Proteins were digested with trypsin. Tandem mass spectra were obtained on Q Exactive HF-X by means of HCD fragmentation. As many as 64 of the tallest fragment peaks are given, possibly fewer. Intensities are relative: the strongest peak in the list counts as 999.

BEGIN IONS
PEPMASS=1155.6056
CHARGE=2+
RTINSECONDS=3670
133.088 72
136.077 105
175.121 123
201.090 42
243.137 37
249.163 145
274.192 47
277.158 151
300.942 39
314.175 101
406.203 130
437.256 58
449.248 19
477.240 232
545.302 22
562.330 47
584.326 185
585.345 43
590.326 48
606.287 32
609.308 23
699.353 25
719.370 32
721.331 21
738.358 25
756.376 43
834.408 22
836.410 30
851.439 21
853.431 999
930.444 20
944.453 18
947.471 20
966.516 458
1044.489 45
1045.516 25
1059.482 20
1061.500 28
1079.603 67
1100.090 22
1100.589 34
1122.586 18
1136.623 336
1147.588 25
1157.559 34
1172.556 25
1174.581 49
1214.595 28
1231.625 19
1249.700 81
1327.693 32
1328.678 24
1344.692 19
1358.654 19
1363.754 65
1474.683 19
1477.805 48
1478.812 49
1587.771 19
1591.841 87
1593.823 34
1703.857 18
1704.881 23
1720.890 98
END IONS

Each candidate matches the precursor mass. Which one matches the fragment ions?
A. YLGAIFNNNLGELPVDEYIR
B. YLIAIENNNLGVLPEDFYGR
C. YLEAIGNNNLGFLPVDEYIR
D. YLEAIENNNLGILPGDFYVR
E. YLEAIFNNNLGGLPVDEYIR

The peptide is YLEAIENNNLGILPGDFYVR (D). Counting the matched b and y ions gives 2 for A, 3 for B, 6 for C, 23 for D and 7 for E.

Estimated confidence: high
Matched peaks:
m/z 136.077: imm Y
m/z 175.121: y1
m/z 201.090: internal EA
m/z 243.137: internal LE
m/z 249.163: a2
m/z 274.192: y2
m/z 277.158: b2
m/z 314.175: internal LEA
m/z 406.203: b3
m/z 437.256: y3
m/z 449.248: a4
m/z 477.240: b4
m/z 562.330: a5
m/z 584.326: y4
m/z 590.326: b5
m/z 699.353: y5
m/z 719.370: b6
m/z 756.376: y6
m/z 836.410: y7-NH3
m/z 853.431: y7
m/z 966.516: y8
m/z 1061.500: b9
m/z 1079.603: y9
m/z 1136.623: y10
m/z 1157.559: b10-NH3
m/z 1174.581: b10
m/z 1249.700: y11
m/z 1344.692: b12
m/z 1363.754: y12
m/z 1477.805: y13
m/z 1478.812: y13 M+1
m/z 1591.841: y14
m/z 1703.857: y15-NH3
m/z 1720.890: y15